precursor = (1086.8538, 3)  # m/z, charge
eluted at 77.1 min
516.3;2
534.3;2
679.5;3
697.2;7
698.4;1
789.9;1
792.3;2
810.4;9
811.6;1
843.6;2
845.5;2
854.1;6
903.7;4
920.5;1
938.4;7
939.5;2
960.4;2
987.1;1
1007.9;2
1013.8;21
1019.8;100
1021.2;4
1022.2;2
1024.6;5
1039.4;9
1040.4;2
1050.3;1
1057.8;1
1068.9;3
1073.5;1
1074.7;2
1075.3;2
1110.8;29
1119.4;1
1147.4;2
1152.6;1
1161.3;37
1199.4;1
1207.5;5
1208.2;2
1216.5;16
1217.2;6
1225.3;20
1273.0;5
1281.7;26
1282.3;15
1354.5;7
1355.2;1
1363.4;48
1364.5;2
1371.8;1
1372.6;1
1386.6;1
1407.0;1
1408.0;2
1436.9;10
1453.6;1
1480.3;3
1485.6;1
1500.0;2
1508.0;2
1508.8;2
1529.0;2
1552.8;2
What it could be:
1. SDPSFYLQTGDEIVQWYSDAIKNDIEPK | very strong, 99%
Calculated monoisotopic mass: 3257.5405 Da | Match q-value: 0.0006 | Protein: Uncharacterized protein (CGI_10017895, K1QYQ7) | Residues whose order the peaks leave open: S1-D2, G10-D11, E12-V14, Q15-K28
What each peak is:
854.1	y14 2+
1024.6	y17 2+
1110.8	y19 2+
1161.3	y20 2+
1225.3	y21 2+
1281.7	y22 2+
1363.4	y23 2+
1436.9	y24 2+
1480.3	y25 2+
1529.0	y26 2+
1019.8	y26 3+
534.3	b5
810.4	b7
938.4	b8
1039.4	b9
1552.8	b14
516.3	b5-H2O
792.3	b7-H2O
1013.8	y26-H2O 3+ or y26-NH3 3+
1216.5	y21-H2O 2+ or y21-NH3 2+
811.6	b7 M+1
939.5	b8 M+1
1040.4	b9 M+1

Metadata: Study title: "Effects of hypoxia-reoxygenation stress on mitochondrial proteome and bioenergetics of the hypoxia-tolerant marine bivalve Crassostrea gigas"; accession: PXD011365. Species of origin: Magallana gigas. Recorded for this sample: material: gill mitochondria. The digestion used trypsin. The peptide ions were fragmented by CID. Fragment m/z values are accurate only to about 0.5.